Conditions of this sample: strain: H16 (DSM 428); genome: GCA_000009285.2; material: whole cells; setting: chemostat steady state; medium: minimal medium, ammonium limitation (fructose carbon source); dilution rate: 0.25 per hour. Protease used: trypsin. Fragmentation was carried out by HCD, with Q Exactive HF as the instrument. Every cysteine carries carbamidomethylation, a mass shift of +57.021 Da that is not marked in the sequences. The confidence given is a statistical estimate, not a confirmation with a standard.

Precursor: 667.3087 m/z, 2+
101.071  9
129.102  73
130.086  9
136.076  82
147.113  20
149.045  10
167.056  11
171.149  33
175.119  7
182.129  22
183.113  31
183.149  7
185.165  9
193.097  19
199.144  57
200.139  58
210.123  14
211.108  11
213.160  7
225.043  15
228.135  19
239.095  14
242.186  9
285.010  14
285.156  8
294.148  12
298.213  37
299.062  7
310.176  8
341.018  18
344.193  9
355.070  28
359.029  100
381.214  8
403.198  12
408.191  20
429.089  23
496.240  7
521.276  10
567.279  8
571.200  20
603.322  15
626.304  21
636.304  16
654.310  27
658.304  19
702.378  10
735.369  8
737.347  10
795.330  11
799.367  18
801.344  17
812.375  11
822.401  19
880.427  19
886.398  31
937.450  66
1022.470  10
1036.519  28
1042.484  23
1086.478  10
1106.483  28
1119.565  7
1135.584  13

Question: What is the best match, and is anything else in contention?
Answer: QVGYSYDINM(ox)K - 0.99

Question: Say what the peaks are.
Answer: 101.071: a1; 129.102: y1-H2O; 130.086: y1-NH3; 136.076: immonium Y; 147.113: y1; 200.139: a2; 210.123: b2-H2O; 211.108: b2-NH3; 228.135: b2; 285.156: b3; 294.148: y2; 344.193: y3-CH4SO; 408.191: y3; 521.276: y4; 636.304: y5; 658.304: p-H2O^2+; 735.369: y6-CH4SO; 795.330: b7-H2O; 799.367: y6; 822.401: y7-CH4SO; 886.398: y7; 1042.484: y9-CH4SO; 1106.483: y9
Apparently also in the isolation window: VVVVGGGYGGATAAR, 2+, precursor 667.37. Ions: 175.119: y1; 199.144: b2; 298.213: b3; 603.322: y7; 880.427: y10; 937.450: y11; 1036.519: y12; 1135.584: y13